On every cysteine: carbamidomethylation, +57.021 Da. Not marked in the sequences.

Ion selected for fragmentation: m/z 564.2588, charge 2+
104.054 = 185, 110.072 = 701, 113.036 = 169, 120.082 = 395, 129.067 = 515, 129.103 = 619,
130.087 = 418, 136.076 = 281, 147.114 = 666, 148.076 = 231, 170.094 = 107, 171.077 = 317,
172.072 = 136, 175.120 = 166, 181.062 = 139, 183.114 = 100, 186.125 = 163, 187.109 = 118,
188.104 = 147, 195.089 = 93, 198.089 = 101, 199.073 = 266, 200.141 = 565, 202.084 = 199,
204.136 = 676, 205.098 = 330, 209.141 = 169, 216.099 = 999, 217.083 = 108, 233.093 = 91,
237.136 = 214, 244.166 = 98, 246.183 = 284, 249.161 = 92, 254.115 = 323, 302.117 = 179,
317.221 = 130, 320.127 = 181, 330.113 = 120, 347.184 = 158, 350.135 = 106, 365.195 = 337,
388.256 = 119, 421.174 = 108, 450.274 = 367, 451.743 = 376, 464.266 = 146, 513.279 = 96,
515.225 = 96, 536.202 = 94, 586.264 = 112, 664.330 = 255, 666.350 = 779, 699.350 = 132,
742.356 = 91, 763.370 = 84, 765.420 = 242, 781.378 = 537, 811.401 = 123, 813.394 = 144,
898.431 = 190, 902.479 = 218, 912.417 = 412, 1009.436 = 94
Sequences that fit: {"TNMDTDGFVK": "99%"}
Chemical formula: C47H74N12O18S; Calculated mass: 1126.4965 Da; Precursor mass error: +5.8 ppm; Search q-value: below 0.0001; Species: Candida albicans
Explained peaks: 147.11 -> y1 | 246.18 -> y2 | 450.27 -> y4 | 666.35 -> y6 | 781.38 -> y7 | 912.42 -> y8 | 216.10 -> b2 | 129.10 -> y1-H2O | 130.09 -> y1-NH3 | 763.37 -> y7-H2O | 1009.44 -> y9-NH3 | 198.09 -> b2-H2O | 199.07 -> b2-NH3 | 330.11 -> b3-NH3 | 188.10 -> a2 | 320.13 -> int(DGF) | 421.17 -> int(TDGF) | 104.05 -> M immonium | 120.08 -> F immonium

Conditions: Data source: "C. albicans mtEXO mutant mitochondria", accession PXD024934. Biological source: Candida albicans. The study examines how loss of the main mitochondrial RNA-degrading complex (mtEXO) changes the mitochondrial proteome of Candida albicans. Proteins from mitochondria isolated from mutant and control strains were compared by LC-MS/MS. The digestion used trypsin. Tandem mass spectra were obtained on LTQ Orbitrap Elite by means of HCD fragmentation.